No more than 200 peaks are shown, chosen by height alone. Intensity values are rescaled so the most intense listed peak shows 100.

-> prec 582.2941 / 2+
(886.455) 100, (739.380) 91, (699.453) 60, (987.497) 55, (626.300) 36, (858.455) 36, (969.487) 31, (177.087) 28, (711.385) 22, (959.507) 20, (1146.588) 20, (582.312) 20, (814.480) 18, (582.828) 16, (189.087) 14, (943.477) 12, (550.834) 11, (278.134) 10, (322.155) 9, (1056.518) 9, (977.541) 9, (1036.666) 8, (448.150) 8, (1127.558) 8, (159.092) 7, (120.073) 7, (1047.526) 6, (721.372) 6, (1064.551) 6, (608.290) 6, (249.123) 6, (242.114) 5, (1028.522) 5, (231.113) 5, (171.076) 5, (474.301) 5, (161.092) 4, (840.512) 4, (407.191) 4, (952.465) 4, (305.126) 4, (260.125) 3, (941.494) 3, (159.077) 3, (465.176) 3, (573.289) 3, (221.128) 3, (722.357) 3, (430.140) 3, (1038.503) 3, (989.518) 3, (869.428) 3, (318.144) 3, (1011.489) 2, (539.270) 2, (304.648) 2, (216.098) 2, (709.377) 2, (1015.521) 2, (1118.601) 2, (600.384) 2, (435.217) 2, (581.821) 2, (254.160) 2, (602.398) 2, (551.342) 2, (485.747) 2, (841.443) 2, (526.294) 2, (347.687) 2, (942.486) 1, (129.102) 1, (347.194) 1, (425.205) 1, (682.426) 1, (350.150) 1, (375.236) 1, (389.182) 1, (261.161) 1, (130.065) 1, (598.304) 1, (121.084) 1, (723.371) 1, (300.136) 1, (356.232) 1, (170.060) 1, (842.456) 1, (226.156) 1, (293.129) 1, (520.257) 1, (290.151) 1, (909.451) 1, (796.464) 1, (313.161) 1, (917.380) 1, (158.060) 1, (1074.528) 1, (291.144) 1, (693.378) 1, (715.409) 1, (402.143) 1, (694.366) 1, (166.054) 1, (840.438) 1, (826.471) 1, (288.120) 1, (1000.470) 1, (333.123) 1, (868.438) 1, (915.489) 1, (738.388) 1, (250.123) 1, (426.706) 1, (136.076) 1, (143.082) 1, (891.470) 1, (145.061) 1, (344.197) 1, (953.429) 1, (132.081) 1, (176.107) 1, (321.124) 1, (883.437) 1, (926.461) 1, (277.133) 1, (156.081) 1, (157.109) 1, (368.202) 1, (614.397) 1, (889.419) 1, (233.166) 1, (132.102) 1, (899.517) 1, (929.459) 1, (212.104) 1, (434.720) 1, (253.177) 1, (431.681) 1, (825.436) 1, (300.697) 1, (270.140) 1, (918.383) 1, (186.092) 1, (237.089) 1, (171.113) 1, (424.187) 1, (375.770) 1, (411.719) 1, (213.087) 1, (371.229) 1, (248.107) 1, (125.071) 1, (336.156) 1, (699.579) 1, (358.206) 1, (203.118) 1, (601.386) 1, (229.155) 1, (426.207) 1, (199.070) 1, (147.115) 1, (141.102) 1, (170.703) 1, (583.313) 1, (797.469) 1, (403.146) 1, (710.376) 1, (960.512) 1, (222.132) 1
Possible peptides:
1) RPNGNSLFTSA (almost certain)
Mods: none
Elemental formula: C49H78N16O17
Mass error: +0.5 ppm
Matched intensity: 60%
Backbone bonds with an ion: 8 of 10
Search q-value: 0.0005
Protein match: AF4/FMR2 family member 3 (AFF3, P51826)
Residues: 901-911
Species: Homo sapiens
Neutral mass: 1162.574 Da
Residues the ladder does not order: R1-P2, G4-N5
Assigned peaks:
- 159.077: y2-H2O
- 161.092: internal-TS-CO
- 171.076: internal-TS-H2O
- 177.087: y2
- 189.087: internal-TS
- 212.104: internal-PN
- 221.128: internal-FT-CO
- 222.132: internal-FT-CO+i
- 231.113: internal-FT-H2O
- 233.166: internal-LF-CO
- 249.123: internal-FT
- 254.160: b2
- 260.125: y3-H2O
- 261.161: internal-LF
- 270.140: b5²⁺
- 278.134: y3
- 304.648: b6-H2O²⁺
- 318.144: internal-FTS-H2O
- 336.156: internal-FTS
- 368.202: b3
- 407.191: y4-H2O
- 425.205: y4
- 426.207: y4+i
- 434.720: b8-H2O²⁺
- 435.217: b8-NH3²⁺
- 485.747: b9-NH3²⁺
- 539.270: b5
- 573.289: prec-H2O²⁺
- 598.304: a6
- 608.290: b6-H2O
- 626.300: b6
- 711.385: a7
- 721.372: b7-H2O
- 722.357: b7-NH3
- 739.380: b7
- 858.455: a8
- 868.438: b8-H2O
- 869.428: b8-NH3
- 886.455: b8
- 959.507: a9
- 960.512: a9+i
- 969.487: b9-H2O
- 987.497: b9
- 1056.518: b10-H2O
- 1074.528: b10

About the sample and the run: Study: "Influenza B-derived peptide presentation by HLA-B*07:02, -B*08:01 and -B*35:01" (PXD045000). Sample organism: Homo sapiens. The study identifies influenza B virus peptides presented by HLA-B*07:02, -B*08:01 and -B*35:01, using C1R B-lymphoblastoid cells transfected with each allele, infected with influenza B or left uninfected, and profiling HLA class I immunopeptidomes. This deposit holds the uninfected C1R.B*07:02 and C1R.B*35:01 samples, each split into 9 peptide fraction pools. Recorded for this sample: strain: C1R.B*07:02; material: B-lymphoblastoid cells; genotype: transfected with HLA-B*07:02; treatment: uninfected; extract: HLA class I peptides immunopurified with W6/32 antibody; fraction: pool 5. Prep note: protease digestion skipped. Analysis was carried out on Q Exactive.